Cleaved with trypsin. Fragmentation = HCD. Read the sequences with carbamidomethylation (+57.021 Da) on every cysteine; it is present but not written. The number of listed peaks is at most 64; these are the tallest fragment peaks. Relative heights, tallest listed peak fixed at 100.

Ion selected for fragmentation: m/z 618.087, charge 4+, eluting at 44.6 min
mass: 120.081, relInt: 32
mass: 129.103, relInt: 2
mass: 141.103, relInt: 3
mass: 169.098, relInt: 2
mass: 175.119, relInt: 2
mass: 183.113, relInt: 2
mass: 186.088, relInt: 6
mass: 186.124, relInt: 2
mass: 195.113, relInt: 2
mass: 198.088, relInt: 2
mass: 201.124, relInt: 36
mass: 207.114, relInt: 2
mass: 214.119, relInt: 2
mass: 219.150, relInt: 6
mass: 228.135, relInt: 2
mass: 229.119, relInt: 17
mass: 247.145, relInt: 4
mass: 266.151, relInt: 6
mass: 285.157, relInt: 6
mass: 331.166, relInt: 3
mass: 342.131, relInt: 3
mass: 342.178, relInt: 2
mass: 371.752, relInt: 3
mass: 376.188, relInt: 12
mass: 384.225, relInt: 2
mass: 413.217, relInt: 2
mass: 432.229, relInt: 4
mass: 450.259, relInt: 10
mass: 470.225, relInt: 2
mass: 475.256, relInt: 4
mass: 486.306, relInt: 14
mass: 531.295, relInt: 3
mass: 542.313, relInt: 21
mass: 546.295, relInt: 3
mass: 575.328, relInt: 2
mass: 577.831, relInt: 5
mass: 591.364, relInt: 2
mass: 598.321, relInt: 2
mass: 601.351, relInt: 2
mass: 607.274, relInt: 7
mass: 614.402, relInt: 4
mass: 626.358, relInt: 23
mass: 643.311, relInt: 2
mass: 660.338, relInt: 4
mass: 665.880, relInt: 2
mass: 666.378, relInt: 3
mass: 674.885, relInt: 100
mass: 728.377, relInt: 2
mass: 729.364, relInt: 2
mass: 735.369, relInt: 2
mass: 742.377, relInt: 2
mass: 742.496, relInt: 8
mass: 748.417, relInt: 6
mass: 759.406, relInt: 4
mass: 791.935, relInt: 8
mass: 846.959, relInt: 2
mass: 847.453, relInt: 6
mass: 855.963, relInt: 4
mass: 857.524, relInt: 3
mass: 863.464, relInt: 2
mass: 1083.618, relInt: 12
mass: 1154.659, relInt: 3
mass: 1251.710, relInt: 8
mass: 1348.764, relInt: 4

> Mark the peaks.
175.12,y1 +R
486.31,y4 +PLT
614.40,y5 +K
742.50,y6 +K
371.75,y6²⁺
857.52,y7 +D
1083.62,y9 +PE
542.31,y9²⁺
1154.66,y10 +A
577.83,y10²⁺
1251.71,y11 +P
626.36,y11²⁺
1348.76,y12 +P
674.89,y12²⁺
450.26,y12³⁺
748.42,y13²⁺ +F
791.94,y14²⁺ +S
855.96,y15²⁺ +Q
229.12,b2 +DL
376.19,b3 +F
475.26,b4 +V
546.30,b5 +A
660.34,b6 +N
759.41,b7 +V
186.12,y3-H2O²⁺
665.88,y12-H2O²⁺
666.38,y12-NH3²⁺
846.96,y15-H2O²⁺
847.45,y15-NH3²⁺
643.31,b6-NH3
742.38,b7-NH3
201.12,a2
141.10,int(PA-CO)
169.10,int(PA)
186.09,int(AN)
195.11,int(PP)
214.12,int(NV)
219.15,int(FV-CO)
228.14,int(VQ)
247.15,int(FV)
266.15,int(PPA)
285.16,int(VAN)
342.13,int(PED)
342.18,int(NVQ)
384.23,int(VANV)
413.22,int(ANVQ)
432.23,int(FVAN)
470.23,int(PEDK)
598.32,int(PEDKK)
607.27,int(PPAPED)
120.08,immonium F

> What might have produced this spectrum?
DLFVANVQSFPPAPEDKKPLTR
Estimated confidence: 0.99
Close rivals: none in contention

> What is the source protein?
Beta-arrestin-1 (ARRB1, P49407), residues 78 to 99.

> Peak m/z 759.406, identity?
What appears at m/z 759.406 is b7, namely the first 7 residues (DLFVANV), charge 1+.

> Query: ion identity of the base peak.
That's y12²⁺ at m/z 674.885, in other words the last 12 residues (PPAPEDKKPLTR), charge 2+.

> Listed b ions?
b2, b3, b4, b5, b6 and b7.